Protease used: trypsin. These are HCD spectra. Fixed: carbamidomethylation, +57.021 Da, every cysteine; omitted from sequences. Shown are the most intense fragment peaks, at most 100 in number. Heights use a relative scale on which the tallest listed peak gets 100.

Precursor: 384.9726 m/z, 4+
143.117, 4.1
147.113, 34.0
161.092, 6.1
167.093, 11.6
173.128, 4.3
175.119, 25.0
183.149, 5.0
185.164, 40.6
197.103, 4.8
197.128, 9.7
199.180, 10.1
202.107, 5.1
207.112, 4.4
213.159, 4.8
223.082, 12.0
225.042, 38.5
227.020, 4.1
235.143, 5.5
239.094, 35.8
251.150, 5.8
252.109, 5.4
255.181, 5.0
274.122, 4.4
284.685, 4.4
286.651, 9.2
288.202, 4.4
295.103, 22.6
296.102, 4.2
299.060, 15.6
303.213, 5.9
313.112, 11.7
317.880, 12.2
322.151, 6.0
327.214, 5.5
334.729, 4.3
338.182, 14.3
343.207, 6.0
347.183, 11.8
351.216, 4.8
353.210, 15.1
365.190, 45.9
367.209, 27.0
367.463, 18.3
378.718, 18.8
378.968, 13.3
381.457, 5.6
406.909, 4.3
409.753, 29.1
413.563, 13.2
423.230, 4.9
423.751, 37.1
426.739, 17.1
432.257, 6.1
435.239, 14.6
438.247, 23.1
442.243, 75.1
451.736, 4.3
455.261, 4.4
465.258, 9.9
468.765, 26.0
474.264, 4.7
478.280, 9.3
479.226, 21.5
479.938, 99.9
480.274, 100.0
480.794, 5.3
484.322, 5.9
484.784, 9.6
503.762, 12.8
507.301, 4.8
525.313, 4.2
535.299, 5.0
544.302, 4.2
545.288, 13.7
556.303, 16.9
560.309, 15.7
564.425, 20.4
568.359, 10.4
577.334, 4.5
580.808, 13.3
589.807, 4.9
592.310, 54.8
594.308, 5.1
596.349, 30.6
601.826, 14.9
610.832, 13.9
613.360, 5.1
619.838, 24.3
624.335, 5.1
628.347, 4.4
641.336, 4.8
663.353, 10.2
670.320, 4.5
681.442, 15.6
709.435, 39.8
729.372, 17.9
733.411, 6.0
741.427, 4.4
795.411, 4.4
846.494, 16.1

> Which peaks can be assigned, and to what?
y1+ at 147.113, a2+ at 185.164, b2+ at 213.159, internal LGR at 327.214, y6++ at 365.190, y11+++ at 423.230, y12+++ at 442.243, y4+ at 479.226, y13+++ at 479.938, y13+++ 13C at 480.274, y10++ at 556.303, y5+ at 592.310, y6+ at 729.372

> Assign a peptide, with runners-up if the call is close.
VLGRPITAHLCTAK
Conf.: 99%
Close rivals: n/a

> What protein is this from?
Nuclear prelamin A recognition factor (NARF, Q9UHQ1), residues 182 to 195.

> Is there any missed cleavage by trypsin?
No site was missed.